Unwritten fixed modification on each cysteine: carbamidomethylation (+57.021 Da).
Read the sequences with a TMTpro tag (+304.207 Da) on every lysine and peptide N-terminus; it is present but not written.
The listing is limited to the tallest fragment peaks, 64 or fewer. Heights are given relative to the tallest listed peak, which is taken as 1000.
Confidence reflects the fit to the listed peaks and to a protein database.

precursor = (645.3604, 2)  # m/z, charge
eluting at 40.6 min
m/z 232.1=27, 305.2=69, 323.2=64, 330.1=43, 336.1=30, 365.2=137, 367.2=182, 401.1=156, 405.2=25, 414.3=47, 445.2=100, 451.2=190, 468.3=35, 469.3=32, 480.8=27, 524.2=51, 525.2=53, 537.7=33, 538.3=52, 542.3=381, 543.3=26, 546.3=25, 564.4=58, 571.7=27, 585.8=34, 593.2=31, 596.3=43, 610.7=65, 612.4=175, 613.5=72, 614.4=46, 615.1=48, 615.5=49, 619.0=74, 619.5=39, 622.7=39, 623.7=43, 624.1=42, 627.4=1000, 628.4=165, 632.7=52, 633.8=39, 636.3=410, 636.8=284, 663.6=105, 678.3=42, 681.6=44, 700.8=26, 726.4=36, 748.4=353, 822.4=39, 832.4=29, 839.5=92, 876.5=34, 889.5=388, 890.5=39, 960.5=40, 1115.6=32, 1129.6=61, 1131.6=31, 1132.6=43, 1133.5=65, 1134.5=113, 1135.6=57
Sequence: SGALDQPAAR
P(correct): 90%
PTMs: only the fixed ones | Calculated monoisotopic mass: 1288.7060 Da | Precursor error: +0.2 ppm | Species: Streptomyces formicae | Precursor neutral mass: 1288.706 Da
Fragment annotation:
y4: 414.3
y5-NH3: 525.2
y5: 542.3
y5 13C: 543.3
b4-H2O: 615.5
precursor-H2O++: 636.3
b5: 748.4
b6: 876.5
b9: 1115.6

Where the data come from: Sample from Streptomyces formicae. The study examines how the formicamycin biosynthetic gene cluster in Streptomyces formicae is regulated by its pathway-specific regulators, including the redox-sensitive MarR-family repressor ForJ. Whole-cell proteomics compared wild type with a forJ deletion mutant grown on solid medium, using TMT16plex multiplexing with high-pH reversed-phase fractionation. Experimental condition: material: whole-cell biomass; medium: SFM agar; time: 5 days growth. Enzyme: trypsin. MS2 spectra: CID, acquired on Orbitrap Eclipse. Fragment m/z values are accurate only to about 0.5.